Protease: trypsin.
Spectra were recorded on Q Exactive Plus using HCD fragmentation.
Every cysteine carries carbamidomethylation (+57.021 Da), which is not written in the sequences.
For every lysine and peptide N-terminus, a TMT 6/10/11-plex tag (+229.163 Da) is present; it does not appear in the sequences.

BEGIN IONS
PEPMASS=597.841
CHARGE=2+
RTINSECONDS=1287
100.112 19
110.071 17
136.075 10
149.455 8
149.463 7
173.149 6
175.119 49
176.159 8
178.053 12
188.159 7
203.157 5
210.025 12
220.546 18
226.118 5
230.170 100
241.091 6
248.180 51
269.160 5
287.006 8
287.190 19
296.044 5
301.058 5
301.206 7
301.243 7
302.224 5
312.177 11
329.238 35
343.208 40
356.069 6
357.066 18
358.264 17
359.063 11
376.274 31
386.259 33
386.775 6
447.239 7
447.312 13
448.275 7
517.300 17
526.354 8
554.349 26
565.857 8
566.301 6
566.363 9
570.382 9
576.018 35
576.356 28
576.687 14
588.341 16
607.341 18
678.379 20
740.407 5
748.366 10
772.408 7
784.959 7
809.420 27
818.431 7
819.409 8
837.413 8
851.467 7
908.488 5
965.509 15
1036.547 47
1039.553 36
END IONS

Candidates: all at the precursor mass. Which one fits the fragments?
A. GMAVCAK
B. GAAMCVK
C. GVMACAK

Answer C: GVMACAK.

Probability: 99%
Marked peaks:
| m/z | ion |
|---|---|
| 230.170 | tag ion |
| 386.259 | b2 |
| 376.274 | y1 |
| 809.420 | y5 |
| 678.379 | y4 |
| 287.190 | b1 |
| 607.341 | y3 |
| 517.300 | b3 |
| 358.264 | a2 |
| 588.341 | b4 |
| 447.312 | y2 |
| 748.366 | b5 |
| 819.409 | b6 |
| 908.488 | y6 |